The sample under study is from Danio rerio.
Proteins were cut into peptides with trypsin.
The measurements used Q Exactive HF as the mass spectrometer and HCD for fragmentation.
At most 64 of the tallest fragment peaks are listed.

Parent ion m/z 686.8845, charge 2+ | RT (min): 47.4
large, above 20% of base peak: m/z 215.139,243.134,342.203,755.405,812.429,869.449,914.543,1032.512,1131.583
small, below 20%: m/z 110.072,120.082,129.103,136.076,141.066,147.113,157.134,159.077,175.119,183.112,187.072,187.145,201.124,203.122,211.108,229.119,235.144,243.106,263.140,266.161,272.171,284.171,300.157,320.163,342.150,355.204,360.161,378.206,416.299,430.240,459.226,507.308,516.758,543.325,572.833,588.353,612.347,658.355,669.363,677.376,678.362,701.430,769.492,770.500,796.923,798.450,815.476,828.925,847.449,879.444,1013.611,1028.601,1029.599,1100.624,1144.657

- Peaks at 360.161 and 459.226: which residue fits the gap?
  The gap is 99.065, which matches valine (V), residue mass 99.068.

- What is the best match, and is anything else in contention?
  EVMVVNIGDKLR - 99%

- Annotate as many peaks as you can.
  175.119 is y1 | 201.124 is a2 | 211.108 is b2-H2O | 229.119 is b2 | 342.150 is b3-H2O | 360.161 is b3 | 416.299 is y3 | 459.226 is b4 | 507.308 is y9++ | 572.833 is y10++ | 588.353 is y5 | 701.430 is y6 | 798.450 is y7-NH3 | 815.476 is y7 | 914.543 is y8 | 1013.611 is y9 | 1144.657 is y10
Probable second peptide in the scan: LEVYGGPDLSAPR (2+), giving 243.134 is b2 | 272.171 is y2 | 342.203 is b3 | 430.240 is y4 | 543.325 is y5 | 658.355 is y6 | 755.405 is y7 | 812.429 is y8 | 869.449 is y9 | 1032.512 is y10 | 1131.583 is y11